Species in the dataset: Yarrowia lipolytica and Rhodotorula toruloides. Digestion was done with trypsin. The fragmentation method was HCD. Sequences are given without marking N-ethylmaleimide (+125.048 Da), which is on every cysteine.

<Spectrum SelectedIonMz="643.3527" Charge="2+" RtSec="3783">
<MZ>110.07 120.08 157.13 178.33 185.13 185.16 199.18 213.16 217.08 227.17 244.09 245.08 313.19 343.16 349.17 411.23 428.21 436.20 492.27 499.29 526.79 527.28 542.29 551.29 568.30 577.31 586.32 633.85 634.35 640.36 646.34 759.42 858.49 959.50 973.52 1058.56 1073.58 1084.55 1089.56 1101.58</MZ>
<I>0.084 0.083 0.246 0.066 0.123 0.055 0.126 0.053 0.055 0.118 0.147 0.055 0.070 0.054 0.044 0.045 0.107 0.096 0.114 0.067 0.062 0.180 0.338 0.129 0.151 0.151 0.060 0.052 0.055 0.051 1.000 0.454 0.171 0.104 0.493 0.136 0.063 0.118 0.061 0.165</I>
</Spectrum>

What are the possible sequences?
ALQDVIPLSSDK [99%]

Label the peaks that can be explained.
y6 (646.34) | y9 (973.52) | y7 (759.42) | y10-H2O(2+) (542.29) | a2 (157.13) | b5 (527.28) | y8 (858.49) | y10 (1101.58) | QD internal (244.09) | y10(2+) (551.29) | b2 (185.13) | y10-NH3 (1084.55) | b4 (428.21) | y4 (436.20) | b3 (313.19) | a5 (499.29) | VI-CO internal (185.16) | QDV internal (343.16) | VI internal (213.16) | b6 (640.36) | y3 (349.17)

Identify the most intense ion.
m/z 646.34 is y6: the last 6 residues (PLSSDK), charge 1+.

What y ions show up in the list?
y3, y4, y6, y7, y8, y9 and y10.

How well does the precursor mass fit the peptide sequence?
The expected m/z is 643.3535, making the error -1.3 ppm.

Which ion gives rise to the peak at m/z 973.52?
The ion at m/z 973.52 is y9, corresponding to the last 9 residues (DVIPLSSDK), charge 1+.